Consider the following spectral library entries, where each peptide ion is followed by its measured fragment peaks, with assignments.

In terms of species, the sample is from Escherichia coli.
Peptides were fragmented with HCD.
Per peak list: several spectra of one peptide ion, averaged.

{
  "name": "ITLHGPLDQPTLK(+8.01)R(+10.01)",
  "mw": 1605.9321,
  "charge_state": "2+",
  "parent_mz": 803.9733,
  "msms": [[90.09, 23], [93.04, 6], [101.07, 14, "imm. Q"], [102.06, 5], [110.07, 100, "imm. H"], [112.09, 4], [115.09, 4], [120.08, 11], [120.09, 5], [127.09, 4], [129.10, 26], [130.09, 5], [131.12, 4], [133.10, 5], [136.08, 21], [137.12, 19], [141.10, 4], [147.11, 5], [155.08, 9], [155.12, 4], [157.13, 5], [158.09, 4], [159.09, 4], [166.06, 5], [166.09, 17], [167.09, 7], [167.10, 3], [169.13, 4], [171.11, 5], [171.15, 5], [175.12, 14], [178.13, 11], [181.10, 5], [183.11, 5], [183.15, 4], [185.13, 38, "y1"], [185.16, 4], [186.09, 4], [187.14, 8, "a2"], [195.09, 21], [197.13, 12, "b2-H2O"], [199.11, 4], [199.14, 10], [200.10, 5], [201.12, 4], [204.13, 4], [212.10, 5], [215.14, 8, "b2"], [223.15, 7], [227.10, 3], [234.12, 4], [242.15, 8], [247.11, 5], [251.15, 7], [258.14, 7], [262.15, 22], [266.13, 4], [284.12, 4], [290.16, 4], [299.17, 6], [303.21, 5], [308.17, 9, "internal-LHG"], [311.17, 3], [313.19, 5], [321.24, 4, "y2"], [323.15, 5], [326.17, 4, "internal-PLD"], [357.21, 4], [379.21, 12], [391.21, 4], [419.20, 6], [422.25, 4], [437.29, 8], [450.25, 6], [475.31, 8], [489.26, 4], [490.24, 5], [503.29, 4], [507.27, 21], [520.25, 4], [546.79, 3], [547.29, 4], [592.36, 7], [620.35, 20], [632.42, 13, "y5"], [640.37, 7, "y11^2"], [657.36, 5], [663.39, 5], [691.39, 18], [695.39, 6], [742.47, 6, "y6-H2O"], [743.45, 8, "y6-NH3"], [760.48, 28, "y6"], [875.51, 5, "y7"], [895.48, 7], [977.47, 3], [1058.54, 6], [1085.65, 16, "y9"], [1142.66, 33, "y10"], [1279.72, 5, "y11"]]
}
Certainty: 99%

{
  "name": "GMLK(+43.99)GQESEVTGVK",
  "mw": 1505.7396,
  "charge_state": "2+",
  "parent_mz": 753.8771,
  "msms": [[127.09, 23], [129.10, 24, "y1-H2O"], [130.09, 8, "y1-NH3"], [131.12, 8], [136.08, 2], [147.11, 17, "y1"], [155.08, 2], [157.13, 16], [161.07, 17, "a2"], [167.08, 2], [171.08, 2], [175.12, 2], [185.13, 10], [186.09, 4, "internal-GQ"], [189.07, 40, "b2"], [212.10, 2], [228.10, 2], [229.13, 3], [240.14, 2], [240.17, 3], [242.15, 3], [242.19, 6], [245.13, 1, "internal-ML"], [246.18, 4, "y2"], [254.15, 2], [257.13, 8], [258.37, 2], [268.16, 7], [285.19, 9, "y3-H2O"], [298.12, 3], [302.15, 24, "b3"], [303.20, 14, "y3"], [315.13, 3, "internal-GQE"], [319.18, 8], [325.19, 2], [340.16, 3], [342.21, 2], [343.14, 2], [400.26, 19], [404.25, 30, "y4"], [411.21, 2], [437.25, 2], [438.21, 1], [456.23, 5, "b4-H2O"], [473.26, 3], [479.74, 4, "y9-H2O^2"], [501.30, 3], [503.32, 12, "y5"], [508.75, 2, "y10-NH3^2"], [513.25, 2, "b5-H2O"], [572.80, 2], [581.31, 8], [585.26, 2], [585.79, 2], [594.30, 2, "y11-H2O^2"], [602.81, 3], [615.34, 5], [624.29, 2], [632.36, 7, "y6"], [637.85, 5], [650.84, 2, "y12-H2O^2"], [719.39, 25, "y7"], [731.88, 9], [762.42, 5], [770.33, 2], [788.35, 3], [830.42, 4, "y8-H2O"], [848.44, 26, "y8"], [877.44, 4], [887.41, 5], [959.47, 6, "y9-NH3"], [976.49, 11, "y9"], [991.48, 5], [998.48, 2], [1015.51, 6, "y10-H2O"], [1016.50, 8, "y10-NH3"], [1033.52, 100, "y10"], [1078.51, 8], [1161.61, 12], [1179.56, 5], [1187.59, 17, "y11-H2O"], [1204.61, 3], [1274.71, 2], [1300.68, 3, "y12-H2O"], [1323.62, 5]]
}
Certainty: 99%

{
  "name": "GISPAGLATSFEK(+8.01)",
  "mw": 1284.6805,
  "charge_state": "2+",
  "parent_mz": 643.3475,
  "msms": [[90.09, 48], [91.05, 12], [101.07, 26], [102.05, 18, "imm. E"], [110.07, 57], [115.09, 8], [116.07, 5], [119.05, 6], [120.08, 76, "imm. F"], [127.09, 7], [129.07, 8], [129.10, 48], [130.06, 6], [130.09, 11], [136.08, 61], [137.10, 19], [137.12, 46, "y1-H2O"], [141.07, 5], [141.10, 48], [143.12, 100, "a2"], [147.11, 10], [155.08, 14], [155.12, 8], [155.13, 23, "y1"], [156.08, 7], [157.10, 31], [157.13, 11], [158.09, 6], [159.09, 14], [167.08, 6], [167.09, 10], [169.10, 37], [169.13, 12], [171.08, 6], [171.11, 45, "b2"], [173.09, 9], [173.13, 10], [175.12, 27], [181.06, 7], [183.11, 15], [183.15, 12], [185.09, 27], [185.13, 29], [185.16, 13], [186.12, 7], [187.07, 6], [187.14, 8], [197.13, 14], [198.09, 11], [199.11, 5], [200.14, 17], [201.09, 5], [201.12, 23], [205.10, 5], [207.11, 9], [209.10, 5], [211.14, 6], [212.10, 7], [213.16, 9], [215.14, 8], [216.10, 5], [224.10, 5], [226.12, 35, "internal-PAG"], [228.13, 12], [229.12, 9], [235.11, 8], [235.12, 5], [238.12, 12, "internal-SPA-H2O"], [240.13, 14, "b3-H2O"], [242.11, 7], [243.11, 6], [248.15, 7], [251.10, 6], [251.15, 8], [254.15, 5], [256.13, 9, "internal-SPA"], [258.14, 11, "b3"], [266.16, 18, "y2-H2O"], [268.16, 8], [272.17, 22], [277.12, 6], [282.18, 6], [284.17, 11, "y2"], [297.15, 6], [311.21, 15], [313.15, 9, "internal-SPAG"], [325.19, 11], [339.20, 11, "internal-PAGL"], [382.24, 6], [410.24, 6, "internal-PAGLA"], [425.24, 6], [431.24, 17, "y3"], [518.27, 20, "y4"], [619.32, 21, "y5"], [690.35, 24, "y6"], [803.44, 7, "y7"], [860.46, 29, "y8"], [931.49, 25, "y9"], [1028.55, 6, "y10"], [1029.55, 7, "y10 M+1"]]
}
Certainty: 99%

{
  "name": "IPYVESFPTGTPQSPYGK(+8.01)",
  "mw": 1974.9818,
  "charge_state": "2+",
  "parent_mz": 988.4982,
  "msms": [[90.09, 27], [91.05, 9], [98.06, 6], [101.07, 13, "imm. Q"], [102.06, 6, "imm. E"], [110.07, 22], [115.09, 10], [120.08, 28, "imm. F"], [126.05, 5], [129.07, 5], [129.10, 27], [136.08, 85, "imm. Y"], [137.10, 7], [137.12, 26, "y1-H2O"], [141.10, 11], [155.08, 6], [155.13, 10, "y1"], [157.10, 6], [157.13, 6], [159.09, 7], [169.10, 16], [169.13, 9], [171.11, 7], [173.13, 5], [175.12, 9], [181.10, 7], [183.11, 6], [183.15, 28, "a2"], [185.09, 8], [185.13, 13], [186.09, 6], [187.07, 6], [187.14, 6], [194.14, 7, "y2-H2O"], [197.13, 12], [199.07, 5], [200.14, 5], [201.09, 5], [201.12, 10], [211.14, 45, "b2"], [212.10, 5], [215.14, 6], [223.11, 5], [226.12, 24], [227.10, 8], [228.13, 6], [229.12, 12], [233.13, 83], [235.14, 17], [238.12, 6], [240.10, 5], [240.13, 6], [258.11, 7], [261.12, 100], [263.14, 10], [276.17, 8], [295.14, 9], [296.12, 5], [296.20, 7], [298.14, 9, "internal-VES-H2O"], [314.15, 8], [316.15, 6, "internal-VES"], [318.14, 9, "internal-PYG"], [330.14, 7, "internal-SPY-H2O"], [332.20, 7], [339.17, 11], [346.14, 6], [348.15, 5, "internal-SPY"], [356.20, 7, "b3-H2O"], [360.19, 45, "internal-PYV"], [374.21, 27, "b3"], [392.18, 6, "internal-YVE"], [445.28, 11], [454.25, 7, "y4-H2O"], [461.24, 6], [472.26, 67, "y4"], [477.21, 6], [489.23, 30, "internal-PYVE"], [541.29, 11, "y5-H2O"], [558.25, 9], [559.30, 38, "y5"], [573.27, 6, "internal-PQSPY"], [576.27, 8, "internal-PYVES"], [602.32, 6, "b5"], [625.29, 5], [651.31, 11], [670.32, 6, "y6-NH3"], [671.34, 7, "b6-H2O"], [705.32, 6], [749.37, 7], [766.40, 8, "y7-H2O"], [784.41, 71, "y7"], [881.41, 9], [885.46, 5, "y8"], [942.47, 9, "y9"], [995.49, 6], [1043.52, 5, "y10"], [1122.56, 7, "y11-H2O"], [1140.57, 34, "y11"], [1157.55, 9]]
}
Certainty: 99%

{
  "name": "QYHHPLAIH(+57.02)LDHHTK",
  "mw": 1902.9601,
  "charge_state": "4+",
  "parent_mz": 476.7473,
  "msms": [[136.08, 25, "imm. Y"], [147.11, 29, "y1"], [157.13, 13], [166.06, 9], [167.09, 100], [183.15, 58], [195.09, 7], [202.09, 9], [202.11, 11], [204.13, 8], [211.14, 28], [214.11, 8], [225.10, 8], [230.15, 11, "y2-H2O"], [235.12, 13], [239.11, 25], [246.12, 21], [247.11, 42], [247.13, 33], [248.16, 35, "y2"], [251.15, 13], [253.09, 9], [258.10, 31], [260.62, 7], [261.12, 21], [264.13, 10, "a2"], [274.12, 31, "b2-H2O"], [275.13, 56], [282.18, 46, "internal-PLA"], [289.63, 15], [295.18, 11], [301.13, 13], [303.23, 9], [314.14, 10], [322.19, 8], [332.15, 11], [348.17, 9], [349.20, 7], [365.69, 10], [366.18, 34, "internal-LDH"], [367.21, 21, "y3-H2O"], [367.27, 13], [370.53, 9], [379.86, 9], [384.17, 24], [385.22, 22, "y3"], [390.15, 7, "internal-DHH"], [393.17, 10], [394.70, 12], [395.26, 10, "internal-PLAI"], [411.18, 63, "b3-H2O"], [412.16, 56, "b3-NH3"], [415.21, 11, "b7-H2O^2"], [423.20, 9, "internal-H(+57.02)LD"], [429.19, 9, "b3"], [443.72, 8], [463.73, 12, "y7-H2O^2"], [468.20, 10], [469.18, 19], [472.74, 18, "y7^2"], [503.23, 9, "internal-LDHH"], [504.27, 15, "y4-H2O"], [504.33, 8], [520.24, 13], [521.22, 44], [522.28, 21, "y4"], [532.33, 13], [546.29, 8], [546.79, 8], [548.24, 17, "b4-H2O"], [549.22, 36, "b4-NH3"], [555.79, 14, "y9-H2O^2"], [560.26, 8, "internal-H(+57.02)LDH"], [564.80, 14, "y9^2"], [578.24, 11], [579.30, 8], [589.34, 8, "internal-PLAIH(+57.02)"], [606.24, 17], [607.32, 10], [612.34, 10, "y10-H2O^2"], [619.29, 7, "y5-H2O"], [621.34, 17, "y10^2"], [637.30, 11, "y5"], [661.36, 9], [669.86, 12, "y11^2"], [682.85, 7, "b11-H2O^2"], [683.34, 16, "b11-NH3^2"], [694.33, 8], [732.38, 14, "y6-H2O"], [750.39, 17, "y6"], [760.43, 9], [807.41, 7], [817.46, 15], [830.39, 19, "b7-NH3"], [887.43, 8], [897.49, 8], [926.45, 8, "y7-H2O"], [943.48, 14, "b8-NH3"], [944.47, 17, "y7"], [1000.49, 9]]
}
Certainty: 98%